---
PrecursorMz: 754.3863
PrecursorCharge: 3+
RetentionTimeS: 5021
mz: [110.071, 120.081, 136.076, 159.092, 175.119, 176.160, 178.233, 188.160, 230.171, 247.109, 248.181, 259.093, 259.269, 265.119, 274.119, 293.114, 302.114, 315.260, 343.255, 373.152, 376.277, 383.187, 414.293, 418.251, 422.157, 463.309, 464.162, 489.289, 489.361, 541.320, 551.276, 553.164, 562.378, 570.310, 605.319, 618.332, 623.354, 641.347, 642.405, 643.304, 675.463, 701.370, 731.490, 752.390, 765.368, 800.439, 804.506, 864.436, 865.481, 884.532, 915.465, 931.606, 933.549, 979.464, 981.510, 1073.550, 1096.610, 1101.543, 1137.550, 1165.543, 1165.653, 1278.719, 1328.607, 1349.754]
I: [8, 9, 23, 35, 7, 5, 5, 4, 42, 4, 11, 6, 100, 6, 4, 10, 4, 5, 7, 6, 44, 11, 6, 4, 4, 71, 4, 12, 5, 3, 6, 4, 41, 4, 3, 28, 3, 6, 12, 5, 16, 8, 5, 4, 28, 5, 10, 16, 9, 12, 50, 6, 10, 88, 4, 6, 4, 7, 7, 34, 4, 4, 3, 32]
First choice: [TMT6plex]-TSAEM[Oxidation]VDWYEELVSK[TMT6plex] (confidence 99%)
Molecular formula: C95[13C]8H159N19[15N]2O33S
Theoretical neutral mass: 2260.1339 Da
Intensity explained: 65%
Backbone bonds with an ion: 13 of 14
From protein: Enolase (eno, P37869)
Location: 266-280
Precursor neutral mass: 2260.137 Da
Order not fixed by the main ion series: T1-S2
Peak labels: imm(Y) 136.076, imm(W) 159.092, whole tag 230.171, int(EE) 259.093, int(YE-CO) 265.119, int(DW-CO) 274.119, int(YE) 293.114, int(DW) 302.114, y1 376.277, b2 418.251, int(YEE) 422.157, y2 463.309, b3 489.289, y3 562.378, b4 618.332, y4 675.463, b5-CH4SO 701.370, b5 765.368, b6-CH4SO 800.439, y5 804.506, b6 864.436, b7-CH4SO 915.465, y6 933.549, b7 979.464, y7 1096.610, b8-CH4SO 1101.543, a8 1137.550, b8 1165.543, b9 1328.607
Probable second peptide in the scan: [TMT6plex]-LALDLEIATYR (2+, m/z 753.94): y1 175.119, b2 414.293, y5 623.354, b4 642.405, y7 865.481, b6 884.532

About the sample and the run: The analysed material came from Bacillus subtilis PY79. Recorded for this sample: strain: PY79; material: mature spores; extract: high pH reversed-phase peptide fraction; fraction: 4. The peptides come from proteins digested with trypsin. Data acquired on Orbitrap Fusion.